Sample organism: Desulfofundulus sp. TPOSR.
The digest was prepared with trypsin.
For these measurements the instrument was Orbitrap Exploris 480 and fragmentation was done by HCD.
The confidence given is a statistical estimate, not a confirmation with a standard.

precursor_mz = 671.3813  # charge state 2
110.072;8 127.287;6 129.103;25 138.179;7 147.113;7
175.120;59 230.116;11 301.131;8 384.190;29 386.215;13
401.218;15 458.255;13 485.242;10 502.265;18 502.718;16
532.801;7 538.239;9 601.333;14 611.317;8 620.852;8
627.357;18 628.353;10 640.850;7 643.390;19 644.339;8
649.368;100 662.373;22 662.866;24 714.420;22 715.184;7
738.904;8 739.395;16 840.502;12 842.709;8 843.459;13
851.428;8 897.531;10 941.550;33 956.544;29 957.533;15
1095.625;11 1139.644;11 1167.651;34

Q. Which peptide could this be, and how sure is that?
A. {"TQRLEIVTPER": "confident, 99%"}

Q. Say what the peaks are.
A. {"y1": 175.120, "b10": 1167.651, "b8": 941.550, "y3-NH3": 384.190, "y8": 956.544, "parent-NH3 2+": 662.866, "y6": 714.420, "parent-H2O 2+": 662.373, "y4": 502.265, "y3": 401.218, "y5": 601.333, "y7": 843.459, "b3": 386.215, "b7": 840.502, "a10": 1139.644, "y9-NH3": 1095.625, "b2": 230.116, "y4-NH3": 485.242, "b5": 628.353, "y10 2+": 620.852, "b5-NH3": 611.317}